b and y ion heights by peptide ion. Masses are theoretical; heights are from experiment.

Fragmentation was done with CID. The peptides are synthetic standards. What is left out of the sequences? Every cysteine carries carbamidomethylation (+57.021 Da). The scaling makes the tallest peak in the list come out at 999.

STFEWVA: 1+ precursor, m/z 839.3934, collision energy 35
picco 375.203 int. 20 = y3
picco 465.198 int. 30 = b4
picco 504.245 int. 20 = y4
picco 651.314 int. 320 = y5
picco 750.346 int. 999 = b6

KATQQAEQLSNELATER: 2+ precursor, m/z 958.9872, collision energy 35
picco 301.187 int. 20 = b3
picco 304.162 int. 30 = y2
picco 405.209 int. 140 = y3
picco 429.246 int. 60 = b4
picco 443.225 int. 10 = b8²⁺
picco 476.246 int. 190 = y4
picco 499.767 int. 30 = b9²⁺
picco 516.770 int. 20 = y9²⁺
picco 543.283 int. 20 = b10²⁺
picco 557.304 int. 40 = b5
picco 589.330 int. 310 = y5
picco 600.304 int. 30 = b11²⁺
picco 628.341 int. 80 = b6
picco 645.320 int. 30 = y11²⁺
picco 718.373 int. 100 = y6
picco 721.368 int. 30 = b13²⁺
picco 744.868 int. 20 = y13²⁺
picco 756.886 int. 30 = b14²⁺
picco 757.384 int. 210 = b7
picco 832.416 int. 220 = y7
picco 859.421 int. 80 = y15²⁺
picco 885.442 int. 160 = b8
picco 894.940 int. 150 = y16²⁺
picco 919.448 int. 999 = y8
picco 998.527 int. 190 = b9
picco 1032.532 int. 450 = y9
picco 1085.559 int. 70 = b10
picco 1160.591 int. 579 = y10
picco 1199.601 int. 70 = b11
picco 1289.633 int. 460 = y11
picco 1328.644 int. 190 = b12
picco 1360.670 int. 509 = y12
picco 1441.728 int. 90 = b13
picco 1488.729 int. 210 = y13
picco 1512.765 int. 170 = b14
picco 1613.813 int. 80 = b15
picco 1616.787 int. 100 = y14
picco 1717.835 int. 90 = y15
picco 1742.856 int. 100 = b16
picco 1788.872 int. 50 = y16

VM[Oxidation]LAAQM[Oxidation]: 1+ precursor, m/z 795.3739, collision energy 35
picco 247.111 int. 20 = b2
picco 294.112 int. 230 = y2
picco 360.195 int. 100 = b3
picco 365.149 int. 300 = y3
picco 431.232 int. 190 = b4
picco 436.186 int. 180 = y4
picco 502.269 int. 240 = b5
picco 549.270 int. 539 = y5
picco 630.328 int. 999 = b6
picco 696.305 int. 170 = y6

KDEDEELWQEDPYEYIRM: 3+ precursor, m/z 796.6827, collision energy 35
picco 306.159 int. 360 = y2
picco 356.178 int. 30 = y5²⁺
picco 373.172 int. 100 = b3
picco 419.243 int. 170 = y3
picco 486.236 int. 639 = y7²⁺
picco 488.199 int. 50 = b4
picco 523.227 int. 110 = b8²⁺
picco 543.750 int. 210 = y8²⁺
picco 582.307 int. 460 = y4
picco 587.257 int. 200 = b9²⁺
picco 608.271 int. 80 = y9²⁺
picco 617.241 int. 110 = b5
picco 651.778 int. 380 = b10²⁺
picco 672.300 int. 360 = y10²⁺
picco 709.291 int. 719 = b11²⁺
picco 711.349 int. 320 = y5
picco 746.284 int. 130 = b6
picco 757.818 int. 90 = b12²⁺
picco 765.340 int. 390 = y11²⁺
picco 821.882 int. 50 = y12²⁺
picco 839.349 int. 150 = b13²⁺
picco 859.368 int. 549 = b7
picco 874.413 int. 160 = y6
picco 886.403 int. 60 = y13²⁺
picco 903.871 int. 460 = b14²⁺
picco 950.925 int. 20 = y14²⁺
picco 971.466 int. 769 = y7
picco 985.402 int. 320 = b15²⁺
picco 1008.438 int. 10 = y15²⁺
picco 1041.944 int. 999 = b16²⁺
picco 1045.447 int. 519 = b8
picco 1086.492 int. 330 = y8
picco 1119.995 int. 370 = b17²⁺
picco 1130.473 int. 20 = y17²⁺
picco 1173.506 int. 100 = b9
picco 1215.535 int. 220 = y9
picco 1302.548 int. 90 = b10
picco 1343.594 int. 80 = y10
picco 1417.575 int. 240 = b11

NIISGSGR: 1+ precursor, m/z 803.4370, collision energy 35
picco 228.134 int. 63 = b2
picco 232.140 int. 38 = y2
picco 319.172 int. 190 = y3
picco 341.218 int. 721 = b3
picco 376.194 int. 519 = y4
picco 428.250 int. 999 = b4
picco 463.226 int. 632 = y5
picco 485.272 int. 63 = b5
picco 572.304 int. 202 = b6
picco 576.310 int. 619 = y6
picco 629.325 int. 202 = b7
picco 689.394 int. 506 = y7